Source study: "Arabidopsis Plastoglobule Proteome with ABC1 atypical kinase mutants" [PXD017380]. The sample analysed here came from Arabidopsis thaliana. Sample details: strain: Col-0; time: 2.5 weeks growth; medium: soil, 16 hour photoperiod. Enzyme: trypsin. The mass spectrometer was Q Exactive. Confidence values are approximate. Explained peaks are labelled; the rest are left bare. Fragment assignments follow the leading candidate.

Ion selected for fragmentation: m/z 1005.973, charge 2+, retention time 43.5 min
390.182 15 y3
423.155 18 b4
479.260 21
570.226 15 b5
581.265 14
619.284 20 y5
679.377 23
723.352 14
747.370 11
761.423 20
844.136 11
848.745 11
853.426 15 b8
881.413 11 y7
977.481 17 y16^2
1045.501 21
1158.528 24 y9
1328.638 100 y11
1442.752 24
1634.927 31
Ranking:
1) GSYDFLGLNYYVTQYAH (fairly high, 90%)
Modified residues: none; Formula: C95H127N21O28; Calculated mass: 2009.9159 Da; Matched intensity: 54%; Bond coverage: 8 of 16; Measured neutral mass: 2009.931 Da